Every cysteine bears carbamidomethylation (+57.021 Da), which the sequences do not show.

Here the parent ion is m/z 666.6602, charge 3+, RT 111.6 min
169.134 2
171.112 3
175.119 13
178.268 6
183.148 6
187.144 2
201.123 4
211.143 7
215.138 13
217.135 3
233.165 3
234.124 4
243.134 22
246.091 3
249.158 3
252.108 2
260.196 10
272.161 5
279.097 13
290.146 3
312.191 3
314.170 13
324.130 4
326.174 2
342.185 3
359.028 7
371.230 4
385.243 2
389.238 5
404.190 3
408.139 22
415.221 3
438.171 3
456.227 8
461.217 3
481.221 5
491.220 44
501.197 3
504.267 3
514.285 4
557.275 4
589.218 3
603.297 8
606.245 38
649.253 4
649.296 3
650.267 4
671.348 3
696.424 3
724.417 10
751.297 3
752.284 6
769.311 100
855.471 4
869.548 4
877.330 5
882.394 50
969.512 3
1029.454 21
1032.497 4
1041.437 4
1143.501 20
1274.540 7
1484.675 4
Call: LEAVTPLMNFLYDSNDR
Estimated confidence: near certain
Alternative assignments: n/a
Modifications: none
Precursor mass error: +1.2 ppm
Backbone bonds with an ion: 13 of 16
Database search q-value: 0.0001
Residues whose order the peaks leave open: L1-E2, V4-T5, P6-L7
Peak labels: 171.112: int AV, 175.119: y1, 183.148: int PL-CO, 201.123: int VT, 211.143: int PL, 215.138: a2, 243.134: b2, 246.091: int MN, 272.161: int AVT, 279.097: int YD, 290.146: y2, 312.191: int TPL, 314.170: b3, 342.185: int PLM, 404.190: y3, 456.227: int PLMN, 491.220: y4, 514.285: b5, 589.218: y5-NH3, 603.297: int PLMNF, 606.245: y5, 696.424: a7, 724.417: b7, 751.297: y6-H2O, 752.284: y6-NH3, 769.311: y6, 855.471: b8, 882.394: y7, 969.512: b9, 1029.454: y8, 1143.501: y9, 1274.540: y10, 1484.675: y12

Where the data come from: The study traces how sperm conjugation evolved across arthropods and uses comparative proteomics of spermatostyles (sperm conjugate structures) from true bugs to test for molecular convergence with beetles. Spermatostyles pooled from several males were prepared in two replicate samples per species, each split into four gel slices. The sample: organism: Cuerna striata; material: spermatostyles (pooled from several males); extract: SDS-PAGE gel slice, in-gel tryptic digest; fraction: gel slice 3. The protein sample was treated with trypsin for digestion. Mass spectrometer: Orbitrap Fusion Lumos.